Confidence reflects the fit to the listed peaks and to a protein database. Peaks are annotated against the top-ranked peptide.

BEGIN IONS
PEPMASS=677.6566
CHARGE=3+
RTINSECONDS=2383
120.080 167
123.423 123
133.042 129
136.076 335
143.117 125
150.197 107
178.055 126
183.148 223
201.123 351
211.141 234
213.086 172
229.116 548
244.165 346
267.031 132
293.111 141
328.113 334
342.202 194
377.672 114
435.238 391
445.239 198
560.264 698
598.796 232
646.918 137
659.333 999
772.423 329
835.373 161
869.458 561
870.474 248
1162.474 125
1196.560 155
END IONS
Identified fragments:
mz,ion
244.165,y2
445.239,y4
560.264,y5
659.333,y6
772.423,y7
869.458,y8
435.238,y8++
1196.560,y11
598.796,y11++
229.116,b2
342.202,b3
835.373,b7
1162.474,b10
201.123,a2
183.148,int PL-CO
211.141,int PL
213.086,int PD
293.111,int YE
328.113,int PDD
136.076,imm Y
Proposed sequence: VELYENSPDDPLVDSNPK
P(correct): 99%
Precursor error: -0.0 ppm | Cleavages seen: 9 of 17 | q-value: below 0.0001 | Source protein: Rab3 GTPase-activating protein regulatory subunit (rbg-2, Q22670) | Protein positions: 1246-1263 | Precursor neutral mass: 2029.948 Da

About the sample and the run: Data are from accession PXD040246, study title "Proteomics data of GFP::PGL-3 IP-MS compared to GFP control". Source organism: Caenorhabditis elegans. Conditions of this sample: material: embryos; treatment: heat stress (26 °C); extract: GFP-Trap immunoprecipitation. The proteins were cleaved with trypsin. Instrument and fragmentation method: Orbitrap Exploris 480, HCD.